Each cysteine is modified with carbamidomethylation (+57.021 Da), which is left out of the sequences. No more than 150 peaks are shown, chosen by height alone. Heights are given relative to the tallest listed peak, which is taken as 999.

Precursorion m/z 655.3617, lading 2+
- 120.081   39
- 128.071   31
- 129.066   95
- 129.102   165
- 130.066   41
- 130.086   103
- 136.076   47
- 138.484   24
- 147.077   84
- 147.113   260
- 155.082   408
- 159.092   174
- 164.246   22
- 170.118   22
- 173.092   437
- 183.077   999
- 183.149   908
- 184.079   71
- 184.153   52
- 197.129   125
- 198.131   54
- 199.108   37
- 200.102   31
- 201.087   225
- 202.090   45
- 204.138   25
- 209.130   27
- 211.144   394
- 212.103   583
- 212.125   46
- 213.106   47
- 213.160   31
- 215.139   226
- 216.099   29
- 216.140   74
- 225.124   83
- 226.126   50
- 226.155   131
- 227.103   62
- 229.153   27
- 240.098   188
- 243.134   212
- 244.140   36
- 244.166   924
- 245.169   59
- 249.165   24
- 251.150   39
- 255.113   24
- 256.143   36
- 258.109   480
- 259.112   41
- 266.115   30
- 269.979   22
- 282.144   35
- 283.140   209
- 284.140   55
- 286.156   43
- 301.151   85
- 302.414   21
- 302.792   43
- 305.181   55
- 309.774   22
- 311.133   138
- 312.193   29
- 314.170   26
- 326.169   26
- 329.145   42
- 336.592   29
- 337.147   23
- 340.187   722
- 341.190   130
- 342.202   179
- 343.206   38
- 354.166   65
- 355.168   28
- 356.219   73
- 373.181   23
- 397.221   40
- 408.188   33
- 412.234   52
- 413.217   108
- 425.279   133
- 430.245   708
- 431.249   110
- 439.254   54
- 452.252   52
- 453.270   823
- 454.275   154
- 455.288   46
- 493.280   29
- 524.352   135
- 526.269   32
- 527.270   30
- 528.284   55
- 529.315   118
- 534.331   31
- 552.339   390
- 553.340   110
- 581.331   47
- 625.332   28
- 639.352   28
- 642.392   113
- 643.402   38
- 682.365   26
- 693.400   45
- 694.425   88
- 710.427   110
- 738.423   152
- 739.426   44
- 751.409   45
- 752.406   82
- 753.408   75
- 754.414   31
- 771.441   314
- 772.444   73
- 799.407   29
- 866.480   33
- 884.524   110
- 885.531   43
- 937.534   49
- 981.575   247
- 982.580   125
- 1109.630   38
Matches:
  EAGAPIELVWPK (confident)
Elemental formula: C62H96N14O17 | Precursor mass error: +0.8 ppm | Intensity explained: 75% | Backbone bonds with an ion: 10 of 11 | Species: Proteus mirabilis | Residues whose order the peaks leave open: E1-A2
Peak annotations: b2-H2O at 183.077 | y2 at 244.166 | int(PI-CO) at 183.149 | int(PIEL) at 453.270 | int(PIE) at 340.187 | y3 at 430.245 | b3 at 258.109 | a2 at 173.092 | int(PI) at 211.144 | int(PIELV) at 552.339 | y6 at 771.441 | y1 at 147.113 | y8 at 981.575 | int(IE-CO) at 215.139 | b2 at 201.087 | int(IE) at 243.134 | b3-H2O at 240.098 | int(ELV) at 342.202 | imm W at 159.092 | y1-H2O at 129.102 | int(PIEL) iso1 at 454.275 | int(PIELVW) at 738.423 | b4-H2O at 311.133 | y2-H2O at 226.155 | int(PIE) iso1 at 341.190 | y8 iso1 at 982.580 | y4 at 529.315 | y5 at 642.392 | y7 at 884.524 | y3 iso1 at 431.249 | int(PIELV) iso1 at 553.340 | y3-NH3 at 413.217 | y1-NH3 at 130.086 | int(AG) at 129.066 | a4 at 301.151 | int(IE-H2O) at 225.124 | int(IE-CO) iso1 at 216.140 | y6 iso1 at 772.444 | int(IEL) at 356.219 | b2-H2O iso1 at 184.079 | y2 iso1 at 245.169 | int(ELVW) at 528.284 | int(WP) at 284.140 | int(PI-CO) iso1 at 184.153 | y3-H2O at 412.234 | int(IELV) at 455.288 | b2 iso1 at 202.090 | int(PIELVW) iso1 at 739.426 | y7 iso1 at 885.531 | int(VW) at 286.156 | b4 at 329.145 | b3 iso1 at 259.112 | y10 at 1109.630 | int(ELV) iso1 at 343.206 | int(WP-CO) at 256.143 | b5-H2O at 408.188 | int(AGA) at 200.102 | int(LV) at 213.160

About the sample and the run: Species listed for the study: Candida albicans and Proteus mirabilis HI4320. Enzymatic digestion was performed using trypsin. Spectra from Q Exactive HF.